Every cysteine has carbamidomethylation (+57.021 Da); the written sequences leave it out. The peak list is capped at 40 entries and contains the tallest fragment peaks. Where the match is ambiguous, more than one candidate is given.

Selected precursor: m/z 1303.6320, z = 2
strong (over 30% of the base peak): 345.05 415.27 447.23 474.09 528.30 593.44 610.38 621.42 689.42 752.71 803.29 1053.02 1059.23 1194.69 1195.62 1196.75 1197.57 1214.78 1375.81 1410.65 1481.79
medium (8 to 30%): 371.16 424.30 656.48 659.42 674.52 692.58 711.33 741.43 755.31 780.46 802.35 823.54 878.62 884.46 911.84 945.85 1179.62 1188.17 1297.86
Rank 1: ELDGIQVELQATDPTEMDLDVFK
Est. probability: 90%
Modified residues: none | Molecular formula: C113H180N26O42S | Mass error: +1.0 ppm | Intensity explained: 37% | Measured neutral mass: 2605.249 Da
Marked peaks: {"415.27": "b4", "528.30": "b5", "621.42": "y5", "656.48": "b6", "741.43": "y13²⁺", "755.31": "b7", "884.46": "b8", "1179.62": "b11-NH3", "1194.69": "y10", "1195.62": "y10 M+1", "1297.86": "b12", "1410.65": "y12", "1481.79": "y13"}

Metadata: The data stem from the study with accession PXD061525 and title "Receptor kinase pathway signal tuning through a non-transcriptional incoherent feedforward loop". Species: Arabidopsis thaliana. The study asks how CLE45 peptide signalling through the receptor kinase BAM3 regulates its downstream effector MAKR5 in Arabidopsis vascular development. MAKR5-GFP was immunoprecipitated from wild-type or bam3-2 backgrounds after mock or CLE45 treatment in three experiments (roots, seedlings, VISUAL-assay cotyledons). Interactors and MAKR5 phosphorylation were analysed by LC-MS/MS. Sample conditions: treatment: CLE45 peptide; material: roots; dose: 20 nM; time: 3 h treatment; extract: anti-GFP immunoprecipitate, gel lane 15-250 kDa. The protease here was trypsin. Run on Orbitrap Fusion. Fragment masses are of low resolution, good to about 0.5 m/z.